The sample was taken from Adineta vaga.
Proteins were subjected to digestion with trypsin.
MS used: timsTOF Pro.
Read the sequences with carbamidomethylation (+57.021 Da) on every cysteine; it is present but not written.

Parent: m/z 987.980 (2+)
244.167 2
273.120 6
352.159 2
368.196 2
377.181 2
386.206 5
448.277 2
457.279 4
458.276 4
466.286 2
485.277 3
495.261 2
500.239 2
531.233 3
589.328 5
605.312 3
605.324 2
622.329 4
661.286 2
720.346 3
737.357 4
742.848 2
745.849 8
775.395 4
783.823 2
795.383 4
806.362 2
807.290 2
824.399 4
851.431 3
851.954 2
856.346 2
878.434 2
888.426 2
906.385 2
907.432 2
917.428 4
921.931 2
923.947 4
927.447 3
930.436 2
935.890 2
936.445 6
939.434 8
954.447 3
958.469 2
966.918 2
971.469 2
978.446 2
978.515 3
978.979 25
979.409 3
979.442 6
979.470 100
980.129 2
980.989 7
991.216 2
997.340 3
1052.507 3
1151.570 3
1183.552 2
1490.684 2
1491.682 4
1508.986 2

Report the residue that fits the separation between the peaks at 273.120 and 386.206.
The match is leucine or isoleucine (L/I): gap 113.086, residue mass 113.084.

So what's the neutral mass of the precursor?
1973.945 Da, where the mass equals 2 times (m/z − 1.00728).

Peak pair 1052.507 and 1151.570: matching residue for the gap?
Observed difference: 99.063. Matching residue: valine (V). Residue mass: 99.068.

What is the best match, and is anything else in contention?
QGSIVHDSVYNGEIVDSR, high

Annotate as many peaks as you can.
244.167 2 unassigned
273.120 6 b3
352.159 2 internal-VHD
368.196 2 b4-H2O
377.181 2 y3
386.206 5 b4
448.277 2 unassigned
457.279 4 a5
458.276 4 unassigned
466.286 2 unassigned
485.277 3 b5
495.261 2 unassigned
500.239 2 unassigned
531.233 3 unassigned
589.328 5 y5
605.312 3 b6-NH3
605.324 2 unassigned
622.329 4 b6
661.286 2 unassigned
720.346 3 b7-NH3
737.357 4 b7
742.848 2 unassigned
745.849 8 y13^2
775.395 4 y7
783.823 2 unassigned
795.383 4 y14^2
806.362 2 unassigned
807.290 2 unassigned
824.399 4 b8
851.431 3 unassigned
851.954 2 unassigned
856.346 2 unassigned
878.434 2 unassigned
888.426 2 unassigned
906.385 2 unassigned
907.432 2 unassigned
917.428 4 unassigned
921.931 2 unassigned
923.947 4 y17^2
927.447 3 unassigned
930.436 2 unassigned
935.890 2 unassigned
936.445 6 unassigned
939.434 8 unassigned
954.447 3 unassigned
958.469 2 unassigned
966.918 2 unassigned
971.469 2 unassigned
978.446 2 unassigned
978.515 3 unassigned
978.979 25 parent-H2O^2
979.409 3 unassigned
979.442 6 unassigned
979.470 100 parent-NH3^2
980.129 2 unassigned
980.989 7 unassigned
991.216 2 unassigned
997.340 3 unassigned
1052.507 3 y9
1151.570 3 y10
1183.552 2 b11-NH3
1490.684 2 y13
1491.682 4 y13 M+1
1508.986 2 unassigned

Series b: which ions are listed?
b3, b4, b5, b6, b7 and b8.